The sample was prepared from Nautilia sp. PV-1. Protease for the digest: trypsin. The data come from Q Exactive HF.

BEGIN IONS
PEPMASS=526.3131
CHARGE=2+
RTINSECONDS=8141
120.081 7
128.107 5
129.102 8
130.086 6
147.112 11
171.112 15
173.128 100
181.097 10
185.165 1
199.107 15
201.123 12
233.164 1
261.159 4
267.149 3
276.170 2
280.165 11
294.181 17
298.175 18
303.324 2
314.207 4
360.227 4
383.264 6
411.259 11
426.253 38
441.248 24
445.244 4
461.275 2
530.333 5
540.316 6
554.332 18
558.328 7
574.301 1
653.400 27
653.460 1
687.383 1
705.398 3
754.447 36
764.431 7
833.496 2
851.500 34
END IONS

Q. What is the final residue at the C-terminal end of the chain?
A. That is lysine (K).

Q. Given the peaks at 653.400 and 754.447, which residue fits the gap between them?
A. The spacing comes out at 101.047. That corresponds to threonine (T), residue mass 101.048.

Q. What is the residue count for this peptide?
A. 9 residues.

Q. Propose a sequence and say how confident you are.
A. SIPTVIFFK (prob. 99%)

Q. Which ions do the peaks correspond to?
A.
120.081: imm(F)
129.102: y1-H2O
130.086: y1-NH3
147.112: y1
171.112: int PT-CO
173.128: a2
181.097: int PT-H2O
199.107: int PT
201.123: b2
233.164: int IF-CO
261.159: int IF
276.170: y2-H2O
280.165: b3-H2O
294.181: y2
298.175: b3
314.207: int TVI
360.227: int VIF
411.259: int IPTV
426.253: y7 2+
441.248: y3
461.275: int TVIF
554.332: y4
558.328: int PTVIF
653.400: y5
705.398: int PTVIFF
754.447: y6
833.496: y7-H2O
851.500: y7

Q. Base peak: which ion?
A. Ion: a2. m/z: 173.128. Corresponds to the first 2 residues (SI), charge 1+, minus CO.